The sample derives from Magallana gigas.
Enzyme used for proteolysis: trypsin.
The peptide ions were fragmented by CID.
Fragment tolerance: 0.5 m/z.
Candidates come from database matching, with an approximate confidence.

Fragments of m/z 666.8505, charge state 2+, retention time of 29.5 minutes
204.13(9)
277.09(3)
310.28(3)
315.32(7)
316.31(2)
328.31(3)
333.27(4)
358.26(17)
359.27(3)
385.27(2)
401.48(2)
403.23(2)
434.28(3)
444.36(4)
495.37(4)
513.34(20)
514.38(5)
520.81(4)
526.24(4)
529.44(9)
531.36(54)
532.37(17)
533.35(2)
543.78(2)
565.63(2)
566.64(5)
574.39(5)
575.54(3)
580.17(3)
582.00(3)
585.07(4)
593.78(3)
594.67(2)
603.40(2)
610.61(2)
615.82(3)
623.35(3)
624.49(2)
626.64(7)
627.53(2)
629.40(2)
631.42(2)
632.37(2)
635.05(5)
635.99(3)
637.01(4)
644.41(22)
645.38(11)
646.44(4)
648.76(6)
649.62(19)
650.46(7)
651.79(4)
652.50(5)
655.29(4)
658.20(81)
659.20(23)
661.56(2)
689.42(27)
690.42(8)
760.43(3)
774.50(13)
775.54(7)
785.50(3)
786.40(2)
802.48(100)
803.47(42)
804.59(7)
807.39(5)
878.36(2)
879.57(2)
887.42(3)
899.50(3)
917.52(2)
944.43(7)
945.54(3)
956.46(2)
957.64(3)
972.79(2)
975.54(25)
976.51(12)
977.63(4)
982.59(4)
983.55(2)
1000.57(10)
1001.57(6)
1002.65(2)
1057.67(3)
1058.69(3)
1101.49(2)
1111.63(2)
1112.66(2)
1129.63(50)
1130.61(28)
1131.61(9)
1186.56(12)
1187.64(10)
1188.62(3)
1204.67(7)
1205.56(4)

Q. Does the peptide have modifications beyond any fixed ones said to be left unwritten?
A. No modifications to list.

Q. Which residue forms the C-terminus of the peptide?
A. That is lysine (K).

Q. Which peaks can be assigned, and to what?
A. 204.13 y2, 333.27 y3, 358.26 b3, 359.27 b3 iso1, 434.28 y4, 513.34 y5-H2O, 526.24 b5, 531.36 y5, 532.37 y5 iso1, 644.41 y6, 645.38 y6 iso1, 658.20 p-H2O²⁺, 689.42 b6, 690.42 b6 iso1, 774.50 a7, 785.50 b7-NH3, 802.48 b7, 803.47 b7 iso1, 807.39 y7, 899.50 b8, 957.64 y9-H2O, 975.54 y9, 976.51 y9 iso1, 982.59 b9-H2O, 1000.57 b9, 1001.57 b9 iso1, 1111.63 b10-H2O, 1129.63 b10, 1130.61 b10 iso1, 1131.61 y10, 1186.56 b11, 1187.64 b11 iso1

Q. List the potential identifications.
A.
1. SNRPAYLPTEGK (99%)